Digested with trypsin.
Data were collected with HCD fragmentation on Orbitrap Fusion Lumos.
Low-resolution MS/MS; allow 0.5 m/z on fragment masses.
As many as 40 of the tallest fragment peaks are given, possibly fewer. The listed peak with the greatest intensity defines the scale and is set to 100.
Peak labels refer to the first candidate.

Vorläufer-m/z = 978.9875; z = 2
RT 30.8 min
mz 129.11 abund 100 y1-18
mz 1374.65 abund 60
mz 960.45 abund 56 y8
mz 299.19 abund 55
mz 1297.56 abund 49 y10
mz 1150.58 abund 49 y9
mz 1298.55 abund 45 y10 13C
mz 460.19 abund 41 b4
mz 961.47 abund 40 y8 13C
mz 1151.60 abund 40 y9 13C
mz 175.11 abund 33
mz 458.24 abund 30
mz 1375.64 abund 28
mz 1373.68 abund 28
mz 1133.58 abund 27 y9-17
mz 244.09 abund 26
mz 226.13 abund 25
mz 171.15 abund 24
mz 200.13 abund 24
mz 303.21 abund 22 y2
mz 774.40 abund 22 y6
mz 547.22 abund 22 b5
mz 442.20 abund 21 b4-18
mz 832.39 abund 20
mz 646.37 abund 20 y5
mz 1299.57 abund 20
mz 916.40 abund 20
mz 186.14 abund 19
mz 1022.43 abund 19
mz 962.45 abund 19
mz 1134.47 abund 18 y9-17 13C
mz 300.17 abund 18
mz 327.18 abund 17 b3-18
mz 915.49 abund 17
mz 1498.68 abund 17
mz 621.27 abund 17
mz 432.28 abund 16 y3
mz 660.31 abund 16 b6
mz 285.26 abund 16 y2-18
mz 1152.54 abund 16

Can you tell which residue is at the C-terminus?
It is lysine (K).

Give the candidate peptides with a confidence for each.
TDKDSLFW[Trp->Kynurenin]GEQTIERK, 90%